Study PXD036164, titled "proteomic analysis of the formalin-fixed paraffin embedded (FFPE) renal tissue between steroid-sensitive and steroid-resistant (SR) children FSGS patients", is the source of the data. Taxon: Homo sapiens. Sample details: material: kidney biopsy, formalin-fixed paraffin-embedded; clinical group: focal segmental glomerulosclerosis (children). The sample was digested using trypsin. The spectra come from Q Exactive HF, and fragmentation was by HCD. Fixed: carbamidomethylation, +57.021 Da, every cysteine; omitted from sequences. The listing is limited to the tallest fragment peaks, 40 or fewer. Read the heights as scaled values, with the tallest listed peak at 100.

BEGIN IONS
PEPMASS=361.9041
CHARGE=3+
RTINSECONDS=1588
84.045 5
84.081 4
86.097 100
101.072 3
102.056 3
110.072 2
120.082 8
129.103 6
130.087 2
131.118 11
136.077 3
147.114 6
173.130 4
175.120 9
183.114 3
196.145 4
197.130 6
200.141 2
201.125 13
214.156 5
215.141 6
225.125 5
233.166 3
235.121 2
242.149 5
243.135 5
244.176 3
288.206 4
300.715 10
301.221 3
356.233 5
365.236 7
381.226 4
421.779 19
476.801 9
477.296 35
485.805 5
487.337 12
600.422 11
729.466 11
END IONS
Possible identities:
1) LQELKAILR (90%)
2) LQLEKAILR (5%)
These differ by one swap of neighbours.
Elemental formula: C49H90N14O13 | Mass error: +8.6 ppm | Backbone bonds with an ion: 5 of 8 | Protein: Mediator of RNA polymerase II transcription subunit 14 (MED14, O60244) | Residues: 413-421
Peak identities for the first candidate: 84.05: E-18 immonium; 84.08: K-17 immonium; 86.10: L/I immonium; 101.07: Q immonium; 102.06: E immonium; 175.12: y1; 200.14: int KA; 214.16: a2; 215.14: int EL-28; 225.13: b2-17; 242.15: b2; 243.14: int EL; 288.21: y2; 300.72: y5^2; 421.78: y7^2; 476.80: y8-18^2; 477.30: y8-17^2; 485.81: y8^2; 600.42: y5